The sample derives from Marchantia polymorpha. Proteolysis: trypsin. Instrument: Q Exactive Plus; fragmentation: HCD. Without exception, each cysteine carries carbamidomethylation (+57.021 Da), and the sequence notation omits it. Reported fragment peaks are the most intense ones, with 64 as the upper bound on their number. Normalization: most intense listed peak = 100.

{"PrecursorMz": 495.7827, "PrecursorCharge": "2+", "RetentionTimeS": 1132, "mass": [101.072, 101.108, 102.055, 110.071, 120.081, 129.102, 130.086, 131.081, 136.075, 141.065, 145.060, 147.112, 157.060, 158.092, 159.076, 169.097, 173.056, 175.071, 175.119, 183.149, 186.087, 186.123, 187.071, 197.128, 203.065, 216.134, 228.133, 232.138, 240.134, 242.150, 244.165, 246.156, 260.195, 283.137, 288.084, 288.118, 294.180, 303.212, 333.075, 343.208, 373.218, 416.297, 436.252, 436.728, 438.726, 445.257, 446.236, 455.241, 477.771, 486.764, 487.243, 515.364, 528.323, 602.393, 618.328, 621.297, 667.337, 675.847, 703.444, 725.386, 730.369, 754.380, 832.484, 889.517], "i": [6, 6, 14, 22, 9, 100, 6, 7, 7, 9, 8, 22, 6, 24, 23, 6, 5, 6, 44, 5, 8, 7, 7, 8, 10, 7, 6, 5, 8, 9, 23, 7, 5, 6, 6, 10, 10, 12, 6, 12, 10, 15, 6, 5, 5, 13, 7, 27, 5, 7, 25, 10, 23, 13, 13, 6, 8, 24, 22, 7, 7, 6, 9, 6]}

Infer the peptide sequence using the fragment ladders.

The precursor, m/z 495.7827 with charge state 2+, has neutral mass 989.551 Da.

The y ions, taken from the C-terminus, build up from water plus a proton (19.018):
y1 175.119: +156.101 = R
y2 303.212: +128.093 = K
y3 416.297: +113.085 = L/I
y4 515.364: +99.067 = V
y5 602.393: +87.029 = S
y6 703.444: +101.051 = T
y7 832.484: +129.040 = E
y8 889.517: +57.033 = G
What remains between the final y ion and the whole peptide (MH+)? 101.04 = T

Take a proton (1.007) as the start and read the b series from the N-terminus:
b2 159.076: +158.069 = a gap that fits A + S, or G + T (order open)
b3 288.118: +129.042 = E

TGETSVLKR is the matched peptide, and its calculated mass is 989.551 Da. The masses do not tell L from I, so that choice is not read from the ladders.

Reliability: 99%
Peak identities:
m/z 175.119: y1
m/z 303.212: y2
m/z 416.297: y3
m/z 515.364: y4
m/z 602.393: y5
m/z 703.444: y6
m/z 832.484: y7
m/z 889.517: y8
m/z 445.257: y8++
m/z 159.076: b2
m/z 288.118: b3
m/z 158.092: y1-NH3
m/z 436.252: y8-H2O++
m/z 141.065: b2-H2O
m/z 131.081: a2
m/z 101.108: K immonium
m/z 102.055: E immonium